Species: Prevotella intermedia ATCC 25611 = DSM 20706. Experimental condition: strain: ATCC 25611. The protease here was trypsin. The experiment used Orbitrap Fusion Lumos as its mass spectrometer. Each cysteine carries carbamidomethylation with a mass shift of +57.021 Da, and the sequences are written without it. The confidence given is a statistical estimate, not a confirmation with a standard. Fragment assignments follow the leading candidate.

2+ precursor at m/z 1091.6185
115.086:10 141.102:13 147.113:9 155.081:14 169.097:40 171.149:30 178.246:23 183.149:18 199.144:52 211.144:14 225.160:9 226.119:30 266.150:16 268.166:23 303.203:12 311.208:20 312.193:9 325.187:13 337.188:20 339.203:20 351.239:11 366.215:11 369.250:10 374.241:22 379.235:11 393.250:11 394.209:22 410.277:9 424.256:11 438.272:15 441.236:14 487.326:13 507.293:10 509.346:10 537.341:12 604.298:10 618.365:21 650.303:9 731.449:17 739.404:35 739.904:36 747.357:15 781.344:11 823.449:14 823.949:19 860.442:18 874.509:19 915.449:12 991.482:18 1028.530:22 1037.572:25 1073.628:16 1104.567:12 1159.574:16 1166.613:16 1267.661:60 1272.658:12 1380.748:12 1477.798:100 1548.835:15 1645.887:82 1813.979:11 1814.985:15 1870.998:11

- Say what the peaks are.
  147.113 → y(1) +K
874.509 → y(8)
1037.572 → y(9) +Y
1166.613 → y(10) +E
1267.661 → y(11) +T
1380.748 → y(12) +I
1477.798 → y(13) +P
739.404 → y(13)²⁺
1548.835 → y(14) +A
1645.887 → y(15) +P
823.449 → y(15)²⁺
1813.979 → y(17) +PA
1870.998 → y(18) +G
199.144 → b(2) +VV
369.250 → b(4) +IG
537.341 → b(6) +PA
351.239 → b(4)-H2O
171.149 → a(2)
509.346 → a(6)
141.102 → internal-PA-CO
155.081 → internal-GP
169.097 → internal-PA
183.149 → internal-PI-CO
211.144 → internal-PI
226.119 → internal-GPA
266.150 → internal-PAP
268.166 → internal-IGP
312.193 → internal-PIT
337.188 → internal-PAPA
339.203 → internal-IGPA
379.235 → internal-PAPI
441.236 → internal-PITE
604.298 → internal-PITEY
739.904 → y(13)²⁺+i
823.949 → y(15)²⁺+i
1814.985 → y(17)+i

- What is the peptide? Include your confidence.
  #1 VVIGPAPAPITEYELMIAGIK, secure

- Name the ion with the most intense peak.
  m/z 1477.798 = y(13); the last 13 residues (PITEYELMIAGIK), charge 1+.

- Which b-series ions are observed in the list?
  b2, b4 and b6.

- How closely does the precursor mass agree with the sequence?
  Theory gives m/z 1091.6132; the error is then +4.8 ppm.